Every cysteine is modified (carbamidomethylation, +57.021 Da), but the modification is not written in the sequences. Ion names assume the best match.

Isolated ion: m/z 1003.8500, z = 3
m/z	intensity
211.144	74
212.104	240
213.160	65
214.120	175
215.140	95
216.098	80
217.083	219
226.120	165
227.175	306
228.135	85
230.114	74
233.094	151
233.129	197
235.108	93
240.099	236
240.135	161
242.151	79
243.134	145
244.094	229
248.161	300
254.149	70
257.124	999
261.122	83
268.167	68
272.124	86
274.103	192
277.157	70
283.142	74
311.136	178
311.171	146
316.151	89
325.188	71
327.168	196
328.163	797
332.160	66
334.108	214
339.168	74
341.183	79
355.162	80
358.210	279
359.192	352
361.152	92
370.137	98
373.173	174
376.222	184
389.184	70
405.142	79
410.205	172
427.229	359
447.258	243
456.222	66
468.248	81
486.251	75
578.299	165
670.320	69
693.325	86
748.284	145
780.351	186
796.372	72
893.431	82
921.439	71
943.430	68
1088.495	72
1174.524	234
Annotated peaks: internal-QT-H2O at 212.104, internal-VL at 213.160, internal-AAA at 214.120, internal-IT at 215.140, internal-SQ at 216.098, internal-TD at 217.083, internal-LL at 227.175, internal-VQ at 228.135, internal-QT at 230.114, b3-NH3 at 240.099, internal-AAV at 242.151, internal-QD at 244.094, y2 at 248.161, b3 at 257.124, internal-DGV at 272.124, internal-TDG at 274.103, b4-NH3 at 311.136, internal-ISD at 316.151, b4 at 328.163, internal-SDM at 334.108, y3-H2O at 358.210, y3-NH3 at 359.192, internal-TDGV at 373.173, y3 at 376.222, internal-SDMA at 405.142, b5-NH3 at 410.205, b5 at 427.229, y4 at 447.258, y5 at 578.299, b7 at 670.320, y6 at 693.325, y7 at 780.351, b9-H2O at 796.372, y8 at 893.431, b12-H2O at 1174.524
Sequence: NAAAVQDGSQYSVLLIITDGVISDMAQTK selected as M+1
Match confidence: 0.90
Next best: none close
Chemical formula: C129H214N34O46S
Calculated mass: 3007.5172 Da
Intensity explained: 72%
Bond coverage: 11 of 28
From protein: Copine-5 (CPNE5, Q9HCH3)
Residues: 444-472
Species: Homo sapiens
Observed mass: 3008.528 Da (M+1 peak)

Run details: This sample is of Homo sapiens origin. Recorded for this sample: material: urinary exosomes. The proteins were cleaved with trypsin. The data were collected using HCD fragmentation.